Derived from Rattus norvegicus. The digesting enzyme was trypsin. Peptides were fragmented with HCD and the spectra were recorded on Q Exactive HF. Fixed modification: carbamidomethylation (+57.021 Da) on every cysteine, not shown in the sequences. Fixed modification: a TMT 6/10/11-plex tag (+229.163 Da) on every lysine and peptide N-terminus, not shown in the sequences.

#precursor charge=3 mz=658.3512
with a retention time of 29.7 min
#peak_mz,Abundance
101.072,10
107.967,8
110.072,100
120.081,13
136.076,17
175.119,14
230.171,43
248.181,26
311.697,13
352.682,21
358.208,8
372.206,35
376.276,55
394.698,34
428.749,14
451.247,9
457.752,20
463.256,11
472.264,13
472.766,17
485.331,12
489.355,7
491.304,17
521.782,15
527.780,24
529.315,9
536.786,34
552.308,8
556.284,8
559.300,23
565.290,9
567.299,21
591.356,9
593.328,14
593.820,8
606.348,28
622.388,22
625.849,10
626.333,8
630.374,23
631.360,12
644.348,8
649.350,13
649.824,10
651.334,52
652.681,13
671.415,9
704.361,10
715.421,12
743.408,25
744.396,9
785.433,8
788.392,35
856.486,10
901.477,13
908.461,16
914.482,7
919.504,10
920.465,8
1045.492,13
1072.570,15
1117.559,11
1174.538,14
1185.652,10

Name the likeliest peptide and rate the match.
GTFAHLSELHCDK
Certainty: very high

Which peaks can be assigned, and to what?
imm. H	110.072
imm. F	120.081
cleaved tag	230.171
b5^2+	372.206
y1	376.276
y4^2+	394.698
b6^2+	428.749
y5^2+	451.247
b7-H2O^2+	463.256
b7^2+	472.264
y2	491.304
b8-H2O^2+	527.780
b8^2+	536.786
b9^2+	593.328
b4	606.348
y3	651.334
p-NH3^3+	652.681
b5	743.408
y4	788.392
b6	856.486
y5	901.477
b8	1072.570
y7	1117.559
b9	1185.652

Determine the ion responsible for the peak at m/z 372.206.
m/z 372.206 is assigned as b5^2+, that is, the first 5 residues (GTFAH), charge 2+.

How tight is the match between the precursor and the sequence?
The deviation from the calculated m/z of 658.3487 is +3.8 ppm.